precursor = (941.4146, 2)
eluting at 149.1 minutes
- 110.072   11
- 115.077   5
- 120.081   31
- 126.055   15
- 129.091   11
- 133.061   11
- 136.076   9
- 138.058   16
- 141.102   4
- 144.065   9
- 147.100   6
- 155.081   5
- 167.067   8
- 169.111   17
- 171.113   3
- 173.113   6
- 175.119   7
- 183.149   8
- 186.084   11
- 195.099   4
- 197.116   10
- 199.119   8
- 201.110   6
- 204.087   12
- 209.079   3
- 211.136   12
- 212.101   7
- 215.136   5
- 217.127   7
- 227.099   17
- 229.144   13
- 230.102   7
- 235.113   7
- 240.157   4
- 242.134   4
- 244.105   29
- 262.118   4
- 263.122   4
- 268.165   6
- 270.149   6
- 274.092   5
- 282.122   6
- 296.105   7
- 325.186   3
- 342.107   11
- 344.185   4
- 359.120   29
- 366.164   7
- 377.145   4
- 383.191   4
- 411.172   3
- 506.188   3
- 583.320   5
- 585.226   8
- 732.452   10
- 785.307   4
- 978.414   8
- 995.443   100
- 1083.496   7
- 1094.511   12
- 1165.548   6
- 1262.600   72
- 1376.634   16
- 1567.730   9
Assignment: DQDFNPAVPLAENFC[+45.9877]R
Confidence in the match: 99%
Other candidates: none
Mods: methylthio (MMTS) blocking on C15
Calculated monoisotopic mass: 1880.8186 Da
Precursor mass error: -2.1 ppm
Bond coverage: 9 of 15
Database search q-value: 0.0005
Protein's organism: Bos taurus
Residues the ladder does not order: D1-D3, P9-L10, A11-E12, N13-C15
Ion assignments:
175.119,y1
585.226,y4
785.307,y6
995.443,y8
1094.511,y9
1165.548,y10
1262.600,y11
1376.634,y12
359.120,b3
506.188,b4
978.414,y8-NH3
171.113,internal AV
212.101,internal NP
262.118,internal FN
268.165,internal PAV
377.145,internal DFN
120.081,imm(F)

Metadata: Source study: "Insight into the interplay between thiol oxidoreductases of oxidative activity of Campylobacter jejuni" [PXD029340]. The sample was sourced from Campylobacter jejuni subsp. jejuni 81116. Conditions of this sample: strain: 81116; genome: CP000814; material: cells; extract: periplasmic proteins (osmotic shock, TCA precipitation); medium: BHI with 5% fetal bovine serum; time: 16-18 h; setting: microaerobic, 37 °C. Proteins were cut into peptides with trypsin. Mass spectrometer used: Q Exactive.